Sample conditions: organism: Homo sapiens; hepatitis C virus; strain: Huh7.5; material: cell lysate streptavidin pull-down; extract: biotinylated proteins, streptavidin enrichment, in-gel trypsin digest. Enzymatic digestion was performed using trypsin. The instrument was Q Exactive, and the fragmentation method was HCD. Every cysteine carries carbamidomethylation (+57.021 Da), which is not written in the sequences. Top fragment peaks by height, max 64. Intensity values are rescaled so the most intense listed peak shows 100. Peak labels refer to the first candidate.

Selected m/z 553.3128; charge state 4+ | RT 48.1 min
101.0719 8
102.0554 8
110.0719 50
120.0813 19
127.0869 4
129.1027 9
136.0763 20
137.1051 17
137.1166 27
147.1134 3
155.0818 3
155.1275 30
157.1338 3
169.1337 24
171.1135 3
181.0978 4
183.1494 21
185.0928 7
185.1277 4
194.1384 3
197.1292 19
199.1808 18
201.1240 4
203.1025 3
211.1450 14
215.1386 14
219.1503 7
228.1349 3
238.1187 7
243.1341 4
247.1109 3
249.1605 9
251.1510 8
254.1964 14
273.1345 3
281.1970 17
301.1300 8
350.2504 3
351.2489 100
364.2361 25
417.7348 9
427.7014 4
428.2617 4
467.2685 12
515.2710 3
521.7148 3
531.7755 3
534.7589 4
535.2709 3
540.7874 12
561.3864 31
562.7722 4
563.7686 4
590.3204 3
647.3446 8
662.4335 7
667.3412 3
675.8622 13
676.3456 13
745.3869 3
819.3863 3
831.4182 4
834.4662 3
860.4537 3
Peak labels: 155.1275 is y1 +K[+8.0142]; 254.1964 is y2 +V; 351.2489 is y3 +P; 561.3864 is y5 +PI; 281.1970 is y5++; 662.4335 is y6 +T; 364.2361 is b3 +LLH; 834.4662 is b7; 417.7348 is b7++; 467.2685 is b8++ +V; 540.7874 is b9++ +M[+15.9949]; 590.3204 is b10++ +V; 647.3446 is b11++ +N; 137.1166 is y1-H2O; 667.3412 is b12-NH3++; 199.1808 is a2; 127.0869 is internal-GP-CO; 155.0818 is internal-GP; 169.1337 is internal-PV-CO; 171.1135 is internal-LG; 183.1494 is internal-PI-CO; 185.0928 is internal-TT-H2O; 197.1292 is internal-PV; 203.1025 is internal-TT; 211.1450 is internal-PI; 247.1109 is internal-VM[+15.9949]; 251.1510 is internal-LH; 273.1345 is internal-HY-CO; 301.1300 is internal-HY; 110.0719 is imm. H; 136.0763 is imm. Y
Proposed sequence: LLHYLGHVM[+15.9949]VNGPTTPIPVK[+8.0142]
Estimated confidence: almost certain, 99%
Modifications: oxidation on M9 and a heavy SILAC label on K20
Formula: C96[13C]6H164N24[15N]2O26S
Theoretical neutral mass: 2209.2173 Da
Intensity explained: 72%
Cleavages seen: 11 of 19
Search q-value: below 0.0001
Neutral mass: 2209.222 Da
Stretches of unproven order: L1-H3, Y4-H7, G12-T14, P16-I17